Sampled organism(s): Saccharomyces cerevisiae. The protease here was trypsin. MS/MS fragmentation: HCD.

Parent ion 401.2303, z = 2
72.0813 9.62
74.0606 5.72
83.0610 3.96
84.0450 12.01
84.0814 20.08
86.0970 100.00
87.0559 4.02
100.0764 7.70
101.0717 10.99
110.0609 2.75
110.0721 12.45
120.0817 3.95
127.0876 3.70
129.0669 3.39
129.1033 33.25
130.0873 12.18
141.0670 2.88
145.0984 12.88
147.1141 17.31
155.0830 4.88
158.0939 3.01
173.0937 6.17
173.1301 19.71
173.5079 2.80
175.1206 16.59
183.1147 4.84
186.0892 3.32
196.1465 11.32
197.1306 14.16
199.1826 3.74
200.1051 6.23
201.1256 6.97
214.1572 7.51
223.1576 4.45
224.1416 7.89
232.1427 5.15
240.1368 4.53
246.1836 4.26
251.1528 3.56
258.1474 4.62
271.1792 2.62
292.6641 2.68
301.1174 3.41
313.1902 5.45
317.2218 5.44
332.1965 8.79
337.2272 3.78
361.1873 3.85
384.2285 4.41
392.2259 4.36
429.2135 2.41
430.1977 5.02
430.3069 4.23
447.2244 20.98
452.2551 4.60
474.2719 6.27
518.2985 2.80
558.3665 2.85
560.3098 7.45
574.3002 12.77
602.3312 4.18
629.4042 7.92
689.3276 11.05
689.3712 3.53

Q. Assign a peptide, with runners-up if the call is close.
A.
1) QILGNEK [probable]

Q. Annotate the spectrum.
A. 84.0450 immonium E-H2O, 84.0814 immonium K-NH3, 86.0970 immonium L/I, 87.0559 immonium N, 101.0717 a1, 129.1033 y1-H2O, 130.0873 y1-NH3, 147.1141 y1, 214.1572 a2, 224.1416 b2-H2O, 258.1474 y2-H2O, 337.2272 b3-H2O, 392.2259 p-H2O^2+, 429.2135 y4-H2O, 430.1977 y4-NH3, 447.2244 y4, 560.3098 y5

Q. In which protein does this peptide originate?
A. Cell division control protein 53 (CDC53, Q12018), residues 24 to 30.

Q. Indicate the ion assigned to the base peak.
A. The ion immonium L/I gives the peak at m/z 86.0970; it corresponds to the immonium ion of leucine or isoleucine.

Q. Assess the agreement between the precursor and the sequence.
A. With a calculated m/z of 401.2269, the error comes to +8.5 ppm.

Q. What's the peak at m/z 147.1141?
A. At m/z 147.1141 the ion is y1, which denotes the last residue (K), charge 1+.